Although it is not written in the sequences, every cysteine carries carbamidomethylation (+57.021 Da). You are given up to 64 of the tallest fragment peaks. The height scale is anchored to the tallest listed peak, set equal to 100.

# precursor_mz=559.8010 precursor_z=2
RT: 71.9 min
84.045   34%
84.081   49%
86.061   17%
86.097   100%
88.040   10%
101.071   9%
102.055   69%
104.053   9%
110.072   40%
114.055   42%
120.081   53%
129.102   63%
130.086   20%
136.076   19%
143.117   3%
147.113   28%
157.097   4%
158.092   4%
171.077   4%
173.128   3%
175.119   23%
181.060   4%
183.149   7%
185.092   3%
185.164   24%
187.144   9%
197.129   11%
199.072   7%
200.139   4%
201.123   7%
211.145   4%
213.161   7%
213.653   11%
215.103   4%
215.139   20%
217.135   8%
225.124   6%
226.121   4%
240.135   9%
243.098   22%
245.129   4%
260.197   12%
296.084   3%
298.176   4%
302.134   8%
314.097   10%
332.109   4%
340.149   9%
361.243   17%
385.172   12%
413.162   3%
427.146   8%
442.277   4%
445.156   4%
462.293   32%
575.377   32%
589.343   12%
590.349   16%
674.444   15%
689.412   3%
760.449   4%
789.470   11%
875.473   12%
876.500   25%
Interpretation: [Acetyl]-AESDVLTTLK 99%
Molecular formula: C48H83N11O19
Calculated monoisotopic mass: 1117.5867 Da
Precursor error: +0.7 ppm
Intensity explained: 61%
Bonds covered: 9 of 9
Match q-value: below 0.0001
Species: Dreissena polymorpha
Ion assignments:
84.05: imm. E-H2O
84.08: imm. K-NH3
86.06: a1
86.10: imm. L/I
88.04: imm. D
102.06: imm. E
114.06: b1
129.10: y1-H2O
130.09: y1-NH3
147.11: y1
215.10: a2
243.10: b2
260.20: y2
302.13: a3
314.10: int. ESD-H2O
332.11: int. ESD
361.24: y3
427.15: b4-H2O
445.16: b4
462.29: y4
575.38: y5
674.44: y6
789.47: y7
876.50: y8

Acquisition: The sample was obtained from Dreissena polymorpha. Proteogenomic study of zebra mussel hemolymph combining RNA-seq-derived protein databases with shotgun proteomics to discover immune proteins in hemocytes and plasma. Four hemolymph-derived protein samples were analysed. The peptides come from proteins digested with trypsin. Spectra were acquired on Q Exactive.